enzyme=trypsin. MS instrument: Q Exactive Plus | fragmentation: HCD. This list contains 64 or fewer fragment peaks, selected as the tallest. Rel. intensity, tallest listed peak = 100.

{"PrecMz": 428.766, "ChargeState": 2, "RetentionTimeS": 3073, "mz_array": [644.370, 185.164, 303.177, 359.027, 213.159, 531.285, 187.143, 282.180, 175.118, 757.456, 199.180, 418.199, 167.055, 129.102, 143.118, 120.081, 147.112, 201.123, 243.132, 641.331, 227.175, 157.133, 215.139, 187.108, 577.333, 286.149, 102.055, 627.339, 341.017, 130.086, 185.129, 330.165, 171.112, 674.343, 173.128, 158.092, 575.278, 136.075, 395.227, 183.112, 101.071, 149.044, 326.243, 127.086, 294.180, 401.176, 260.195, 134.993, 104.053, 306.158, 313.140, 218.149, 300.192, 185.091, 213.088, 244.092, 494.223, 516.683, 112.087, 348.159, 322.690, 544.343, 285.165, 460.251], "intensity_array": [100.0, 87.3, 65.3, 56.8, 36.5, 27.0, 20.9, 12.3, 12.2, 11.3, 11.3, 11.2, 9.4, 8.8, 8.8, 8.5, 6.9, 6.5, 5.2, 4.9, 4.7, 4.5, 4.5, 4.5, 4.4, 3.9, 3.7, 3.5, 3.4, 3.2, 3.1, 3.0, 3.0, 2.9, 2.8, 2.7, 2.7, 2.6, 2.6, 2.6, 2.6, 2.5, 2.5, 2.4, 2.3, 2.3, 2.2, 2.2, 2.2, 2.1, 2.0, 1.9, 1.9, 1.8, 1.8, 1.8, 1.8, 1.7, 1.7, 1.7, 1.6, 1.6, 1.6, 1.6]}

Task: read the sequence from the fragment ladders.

Given a precursor m/z of 428.766 and a charge of 2+, the neutral mass equals 855.517 Da.

y series, C-terminal end first, starting from the mass of water plus a proton (19.018):
y1 175.118: +156.100 = R
y2 303.177: +128.059 = Q
y3 418.199: +115.022 = D
y4 531.285: +113.086 = L/I
y5 644.370: +113.085 = L/I
y6 757.456: +113.086 = L/I
Difference between MH+ and the last y ion: 99.07 = V

From the N-terminus, the b series, with one proton (1.007) as its origin:
b2 213.159: +212.152 = a gap that could be L/I + V
b3 326.243: +113.084 = L/I

Answer: the peptide is VILLDQR, with calculated mass 855.518 Da. Note that the steps do not separate L from I.

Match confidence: 0.99
Assignments: 101.071 is imm. Q, 112.087 is imm. R-NH3, 158.092 is y1-NH3, 175.118 is y1, 185.164 is a2, 199.180 is int. IL-CO, 213.159 is b2, 227.175 is int. IL, 244.092 is int. DQ, 285.165 is y2-H2O, 286.149 is y2-NH3, 303.177 is y2, 322.690 is y5^2, 326.243 is b3, 401.176 is y3-NH3, 418.199 is y3, 531.285 is y4, 627.339 is y5-NH3, 644.370 is y5, 757.456 is y6